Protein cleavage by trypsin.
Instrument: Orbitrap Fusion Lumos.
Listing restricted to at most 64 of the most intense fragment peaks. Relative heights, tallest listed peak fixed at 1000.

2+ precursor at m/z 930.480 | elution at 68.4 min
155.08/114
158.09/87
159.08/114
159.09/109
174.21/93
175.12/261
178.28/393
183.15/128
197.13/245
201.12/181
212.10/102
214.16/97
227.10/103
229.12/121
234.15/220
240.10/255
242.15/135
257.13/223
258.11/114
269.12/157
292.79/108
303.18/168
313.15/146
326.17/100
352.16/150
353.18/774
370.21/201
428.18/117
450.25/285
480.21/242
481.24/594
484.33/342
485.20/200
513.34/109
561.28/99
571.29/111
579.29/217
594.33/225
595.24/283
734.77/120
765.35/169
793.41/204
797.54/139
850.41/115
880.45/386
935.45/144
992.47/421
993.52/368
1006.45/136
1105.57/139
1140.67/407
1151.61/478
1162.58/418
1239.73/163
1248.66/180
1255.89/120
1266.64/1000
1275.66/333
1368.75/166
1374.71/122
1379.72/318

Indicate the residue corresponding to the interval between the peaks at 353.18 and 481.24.
The interval measures 128.06 and matches glutamine (Q), residue mass 128.06.

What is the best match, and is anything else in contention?
(pyro)-QLQQIDGTLSTIEFQR (confident, 99%)

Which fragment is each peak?
158.09,y1-NH3
159.08,int. GT
175.12,y1
197.13,a2
201.12,int. LS
214.16,int. LQ-CO
229.12,int. ID
242.15,int. LQ
257.13,int. QQ
303.18,y2
353.18,b3
370.21,int. LQQ
450.25,y3
481.24,b4
561.28,y4-H2O
579.29,y4
594.33,b5
793.41,y6
850.41,b8-NH3
880.45,y7
1151.61,y10
1266.64,y11
1379.72,y12

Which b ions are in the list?
b3, b4 and b5.

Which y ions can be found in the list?
y1, y2, y3, y4, y6, y7, y10, y11 and y12.

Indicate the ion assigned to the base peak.
For m/z 1266.64, the assignment is y11: the last 11 residues (DGTLSTIEFQR), charge 1+.